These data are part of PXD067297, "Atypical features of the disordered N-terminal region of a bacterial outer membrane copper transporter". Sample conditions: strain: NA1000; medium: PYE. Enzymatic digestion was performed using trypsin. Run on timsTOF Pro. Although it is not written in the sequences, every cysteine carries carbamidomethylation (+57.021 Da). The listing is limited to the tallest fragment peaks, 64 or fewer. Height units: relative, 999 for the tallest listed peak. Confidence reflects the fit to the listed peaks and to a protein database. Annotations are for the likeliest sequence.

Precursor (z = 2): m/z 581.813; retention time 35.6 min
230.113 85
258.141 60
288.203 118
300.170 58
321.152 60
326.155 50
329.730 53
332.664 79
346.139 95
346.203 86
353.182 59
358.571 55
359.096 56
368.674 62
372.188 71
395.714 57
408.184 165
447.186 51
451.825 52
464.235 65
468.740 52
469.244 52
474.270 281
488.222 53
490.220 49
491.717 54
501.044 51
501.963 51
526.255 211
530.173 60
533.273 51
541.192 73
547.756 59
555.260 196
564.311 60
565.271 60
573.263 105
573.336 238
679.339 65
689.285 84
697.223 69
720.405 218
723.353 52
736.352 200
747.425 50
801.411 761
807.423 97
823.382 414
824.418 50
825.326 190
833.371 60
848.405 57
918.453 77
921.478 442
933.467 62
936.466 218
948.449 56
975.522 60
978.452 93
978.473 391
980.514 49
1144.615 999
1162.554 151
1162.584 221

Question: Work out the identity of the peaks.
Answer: {"y_2+": 288.203, "y_4+": 474.270, "y_5+": 573.336, "y_6+": 720.405, "y_9+": 921.478, "b_6-NH3+": 573.263}

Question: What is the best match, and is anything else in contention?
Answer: QLGGSFVGELR - 99%

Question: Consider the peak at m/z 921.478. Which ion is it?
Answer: That peak, m/z 921.478, is y_9+: the last 9 residues (GGSFVGELR), charge 1+.

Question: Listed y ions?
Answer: y2, y4, y5, y6 and y9.

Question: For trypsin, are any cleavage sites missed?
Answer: The peptide contains none.

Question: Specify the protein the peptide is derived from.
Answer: Cytochrome P450 family protein (CCNA_03092, A0A0H3CCC4), residues 21 to 31.